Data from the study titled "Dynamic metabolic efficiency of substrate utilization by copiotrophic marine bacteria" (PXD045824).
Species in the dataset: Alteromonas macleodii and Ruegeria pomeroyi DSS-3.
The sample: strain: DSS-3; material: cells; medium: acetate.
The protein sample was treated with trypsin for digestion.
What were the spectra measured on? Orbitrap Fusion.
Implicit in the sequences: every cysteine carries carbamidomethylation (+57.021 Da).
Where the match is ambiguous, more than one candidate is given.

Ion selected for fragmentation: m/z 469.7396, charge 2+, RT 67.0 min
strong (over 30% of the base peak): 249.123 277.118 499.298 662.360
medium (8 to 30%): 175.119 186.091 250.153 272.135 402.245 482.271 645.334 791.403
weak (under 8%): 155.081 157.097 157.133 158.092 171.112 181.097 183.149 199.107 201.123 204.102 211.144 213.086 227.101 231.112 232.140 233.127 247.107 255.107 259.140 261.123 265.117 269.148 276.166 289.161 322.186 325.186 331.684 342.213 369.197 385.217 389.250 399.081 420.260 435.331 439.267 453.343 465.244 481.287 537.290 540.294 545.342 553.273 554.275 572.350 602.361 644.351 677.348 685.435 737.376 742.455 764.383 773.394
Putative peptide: FEYPINR (99%)
PTMs: none | Calculated monoisotopic mass: 937.4658 Da | Intensity explained: 77% | Backbone bonds with an ion: 6 of 6 | Protein match: Glutathione S-transferase family protein (SPO0953, Q5LUU9) | Location: 173-179 | Protein's organism: Ruegeria pomeroyi | Precursor neutral mass: 937.465 Da | Order taken from the database: none
Interpreted peaks: y1 at 175.12, y2 at 289.16, y3 at 402.25, y4 at 499.30, y4++ at 250.15, y5 at 662.36, y5++ at 331.68, y6 at 791.40, b2 at 277.12, y1-NH3 at 158.09, y2-NH3 at 272.14, y3-NH3 at 385.22, y4-H2O at 481.29, y4-NH3 at 482.27, y5-NH3 at 645.33, y6-H2O at 773.39, a2 at 249.12, int(PI-CO) at 183.15, int(PI) at 211.14, int(YP-CO) at 233.13, int(YP) at 261.12, int(PIN) at 325.19